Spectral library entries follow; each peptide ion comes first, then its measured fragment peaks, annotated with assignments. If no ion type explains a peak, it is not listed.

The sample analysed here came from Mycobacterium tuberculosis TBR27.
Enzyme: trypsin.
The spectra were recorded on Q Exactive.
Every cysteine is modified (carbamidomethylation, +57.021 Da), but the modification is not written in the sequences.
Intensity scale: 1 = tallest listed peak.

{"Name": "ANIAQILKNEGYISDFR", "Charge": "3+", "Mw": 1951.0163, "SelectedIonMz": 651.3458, "peak_mz": [120.081, 136.076, 157.134, 158.092, 169.061, 175.119, 185.129, 186.087, 199.181, 200.103, 200.139, 201.124, 214.154, 227.174, 228.134, 242.150, 242.186, 244.092, 271.176, 282.144, 299.171, 301.113, 305.160, 313.187, 322.187, 353.180, 356.234, 370.209, 426.272, 429.209, 437.216, 481.239, 485.274, 498.268, 507.223, 524.245, 594.324, 611.353, 614.801, 637.329, 671.344, 671.844, 707.412, 724.440, 727.887, 728.389, 782.905, 800.389, 818.429, 818.918, 827.428, 857.413, 883.976, 969.435, 986.457, 1083.485, 1084.483, 1100.499, 1152.644, 1228.599, 1341.683], "relInt": [0.040, 0.153, 0.028, 0.053, 0.153, 0.084, 0.035, 0.635, 0.030, 0.235, 0.062, 0.012, 0.041, 0.011, 0.036, 0.030, 0.056, 0.014, 0.057, 0.030, 0.232, 0.013, 0.046, 0.194, 1.000, 0.053, 0.014, 0.048, 0.060, 0.024, 0.046, 0.025, 0.013, 0.052, 0.013, 0.257, 0.038, 0.050, 0.050, 0.283, 0.039, 0.045, 0.013, 0.014, 0.032, 0.036, 0.049, 0.100, 0.012, 0.025, 0.081, 0.250, 0.013, 0.011, 0.093, 0.025, 0.029, 0.227, 0.023, 0.094, 0.068], "label": ["imm. F", "imm. Y", "IA-CO internal", "a2", "b2-NH3", "y1", "IA internal", "b2", "IL-CO internal", "AQ internal", "NI-CO internal", "IS internal", "QI-CO internal", "IL internal", "NI internal", "QI internal", "LK internal", "NE internal", "a3", "b3-NH3", "b3", "NEG internal", "y2-NH3", "IAQ internal", "y2", "b4-NH3", "LKN internal", "b4", "IAQI internal", "y7 2+", "y3", "b5-NH3", "LKNE internal", "b5", "y4-NH3", "y4", "b6-NH3", "b6", "y10 2+", "y5", "y11 2+", "y11 2+ 13C", "b7-NH3", "b7", "y12 2+", "y12 2+ 13C", "y13-H2O 2+", "y6", "y14-H2O 2+", "y14-NH3 2+", "y14 2+", "y7", "y15 2+", "y8-NH3", "y8", "y9-NH3", "y9-NH3 13C", "y9", "b11", "y10", "y11"]}
Match confidence: 0.99

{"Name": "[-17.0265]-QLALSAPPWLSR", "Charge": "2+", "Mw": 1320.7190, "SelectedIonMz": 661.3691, "peak_mz": [175.119, 183.113, 197.130, 201.123, 262.152, 268.166, 296.160, 378.214, 381.249, 409.244, 478.266, 496.277, 561.317, 658.365, 738.402, 755.418, 826.450, 913.488], "relInt": [0.094, 0.096, 0.029, 0.086, 0.028, 0.087, 0.147, 0.235, 0.134, 0.084, 0.141, 0.049, 0.039, 0.127, 0.046, 1.000, 0.290, 0.476], "label": ["y1", "LS-H2O internal", "a2", "LS internal", "y2", "a3", "b3", "y6 2+", "a4", "b4", "b5-H2O", "b5", "y4", "y5", "y6-NH3", "y6", "y7", "y8"]}
Match confidence: 0.99

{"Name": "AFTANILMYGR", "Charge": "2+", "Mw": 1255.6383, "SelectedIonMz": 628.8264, "peak_mz": [120.081, 136.076, 145.097, 155.082, 158.092, 173.092, 175.119, 186.087, 191.118, 199.180, 200.139, 215.114, 217.136, 219.113, 221.128, 227.175, 228.134, 231.113, 232.140, 245.131, 249.123, 269.124, 287.135, 299.171, 302.150, 320.160, 341.218, 373.188, 378.177, 395.202, 400.218, 487.227, 488.213, 505.240, 509.220, 526.244, 601.302, 622.302, 639.328, 752.412, 849.430, 866.454, 937.491, 1021.520, 1038.539], "relInt": [0.529, 0.137, 0.065, 0.031, 0.041, 0.084, 0.164, 0.069, 0.604, 0.023, 0.085, 0.032, 0.023, 0.302, 0.029, 0.028, 0.059, 0.048, 0.179, 0.039, 0.054, 0.041, 0.115, 0.054, 0.265, 0.155, 0.042, 0.075, 0.087, 0.202, 0.055, 0.040, 0.086, 0.033, 0.034, 0.408, 0.030, 0.030, 1.000, 0.286, 0.056, 0.612, 0.370, 0.033, 0.460], "label": ["imm. F", "imm. Y", "TA-CO internal", "TA-H2O internal", "y1-NH3", "TA internal", "y1", "AN internal", "a2", "IL-CO internal", "NI-CO internal", "y2-NH3", "LM-CO internal", "b2", "FT-CO internal", "IL internal", "NI internal", "FT-H2O internal", "y2", "LM internal", "FT internal", "TAN-H2O internal", "TAN internal", "ANI internal", "b3-H2O", "b3", "NIL internal", "b4-H2O", "y3-NH3", "y3", "TANI internal", "b5-H2O", "b5-NH3", "b5", "y4-NH3", "y4", "b6-NH3", "y5-NH3", "y5", "y6", "y7-NH3", "y7", "y8", "y9-NH3", "y9"]}
Match confidence: 0.99

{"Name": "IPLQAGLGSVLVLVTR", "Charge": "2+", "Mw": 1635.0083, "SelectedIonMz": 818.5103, "peak_mz": [175.119, 183.149, 185.164, 200.103, 211.144, 213.160, 242.150, 276.167, 306.217, 339.202, 375.233, 410.240, 452.287, 467.261, 488.318, 580.346, 587.392, 647.894, 700.474, 761.975, 762.466, 799.543, 886.572, 943.594, 1056.676, 1113.698, 1184.731, 1295.776, 1312.790, 1425.880], "relInt": [0.147, 0.412, 0.271, 0.043, 0.483, 0.150, 0.066, 0.086, 0.078, 0.681, 0.050, 0.226, 0.184, 0.071, 0.225, 0.152, 0.159, 0.081, 0.198, 0.163, 0.170, 0.158, 0.178, 1.000, 0.198, 0.847, 0.858, 0.081, 0.342, 0.246], "label": ["y1", "a2", "VL-CO internal", "QA internal", "b2", "VL internal", "LQ internal", "y2", "b3-H2O", "PLQ internal", "y3", "PLQA internal", "b4", "PLQAG internal", "y4", "b6", "y5", "y13-H2O 2+", "y6", "y15 2+", "y15 2+ 13C", "y7", "y8", "y9", "y10", "y11", "y12", "y13-NH3", "y13", "y14"]}
Match confidence: 0.99

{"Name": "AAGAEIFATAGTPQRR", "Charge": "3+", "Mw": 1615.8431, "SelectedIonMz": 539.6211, "peak_mz": [120.081, 129.066, 143.081, 155.081, 173.092, 175.119, 191.118, 200.103, 201.087, 219.113, 226.118, 233.165, 243.144, 244.129, 258.108, 261.158, 271.140, 302.149, 320.159, 329.146, 371.194, 372.191, 382.171, 382.219, 393.222, 400.182, 443.746, 470.260, 479.266, 543.794, 544.287, 552.798, 556.330, 609.340, 664.856, 673.861, 674.363, 697.372, 709.378, 714.396, 728.887, 729.387, 737.891, 738.392, 768.412, 773.411, 869.457, 940.494, 1087.565], "relInt": [0.093, 0.150, 0.313, 0.093, 0.063, 0.229, 0.019, 0.342, 0.076, 0.042, 0.065, 0.036, 0.094, 0.225, 0.183, 0.062, 0.079, 0.014, 0.016, 0.094, 0.046, 0.056, 0.017, 0.014, 0.039, 0.041, 0.104, 0.017, 0.241, 0.049, 0.042, 0.725, 0.048, 0.552, 0.124, 0.386, 0.390, 0.134, 0.154, 0.053, 0.048, 0.066, 0.992, 1.000, 0.080, 0.146, 0.109, 0.093, 0.060], "label": ["imm. F", "AG internal", "b2", "AT-H2O internal", "AT internal", "y1", "FA-CO internal", "b3", "AE internal", "FA internal", "PQ internal", "IF-CO internal", "a4", "ATA internal", "GAE internal", "IF internal", "b4", "FAT-H2O internal", "FAT internal", "AGAE internal", "GAEI internal", "a5", "b5-H2O", "PQR internal", "y7 2+", "b5", "y8 2+", "y9-H2O 2+", "y9 2+", "y10-H2O 2+", "y10-NH3 2+", "y10 2+", "y4", "y11 2+", "y12-H2O 2+", "y12 2+", "y12 2+ 13C", "y6-NH3", "y13 2+", "y6", "y14-H2O 2+", "y14-H2O 2+ 13C", "y14 2+", "y14 2+ 13C", "y7-NH3", "y15 2+", "y8-NH3", "y9-NH3", "y10-NH3"]}
Match confidence: 0.99

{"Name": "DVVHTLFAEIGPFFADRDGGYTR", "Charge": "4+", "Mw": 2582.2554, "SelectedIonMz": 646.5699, "peak_mz": [120.081, 127.087, 155.082, 173.092, 175.119, 187.108, 191.118, 197.128, 201.087, 215.103, 215.140, 217.133, 219.113, 221.103, 237.135, 239.113, 245.128, 259.141, 276.167, 302.149, 338.180, 348.156, 404.193, 412.704, 421.223, 442.236, 451.228, 467.890, 470.216, 505.735, 534.266, 552.276, 553.273, 579.269, 637.361, 652.803, 653.305, 665.362, 668.301, 692.818, 701.330, 701.831, 720.837, 721.332, 729.841, 730.342, 784.429, 786.382, 786.884, 794.425, 812.429, 824.404, 850.905, 851.413, 865.450, 883.468, 922.409, 984.510, 993.441, 994.460, 995.476, 1012.508, 1140.509, 1141.513], "relInt": [0.177, 0.091, 0.084, 0.010, 0.122, 0.052, 0.019, 0.018, 0.054, 0.038, 0.024, 0.142, 0.045, 0.011, 0.011, 0.024, 0.088, 0.010, 0.011, 0.041, 0.016, 0.040, 0.018, 0.206, 0.013, 0.020, 0.094, 0.144, 0.023, 0.124, 0.071, 0.159, 0.294, 0.389, 0.018, 0.341, 0.346, 0.160, 0.038, 0.024, 0.677, 0.804, 0.047, 0.065, 0.770, 1.000, 0.022, 0.202, 0.258, 0.023, 0.217, 0.020, 0.062, 0.077, 0.047, 0.189, 0.023, 0.022, 0.045, 0.046, 0.016, 0.356, 0.052, 0.056], "label": ["imm. F", "GP-CO internal", "GP internal", "AE-CO internal", "y1", "a2", "FA-CO internal", "TL-H2O internal", "AE internal", "b2", "TL internal", "PF-CO internal", "FA internal", "HT-H2O internal", "VH internal", "HT internal", "PF internal", "y2-NH3", "y2", "GPF internal", "VHT internal", "FAE internal", "y7-NH3 2+", "y7 2+", "y3-H2O", "b8 2+", "b4", "y12 3+", "y8 2+", "y9 2+", "b5-H2O", "b5", "y5", "y10 2+", "a6", "y11 2+", "y11 2+ 13C", "b6", "y6", "y12-NH3 2+", "y12 2+", "y12 2+ 13C", "y13-H2O 2+", "y13-NH3 2+", "y13 2+", "y13 2+ 13C", "a7", "y14 2+", "y14 2+ 13C", "b7-H2O", "b7", "y7", "y15 2+", "y15 2+ 13C", "b8-H2O", "b8", "y8-NH3", "a9", "y9-NH3", "y9-NH3 13C", "y9-NH3 13C2", "b9", "y10-NH3", "y10-NH3 13C"]}
Match confidence: 0.99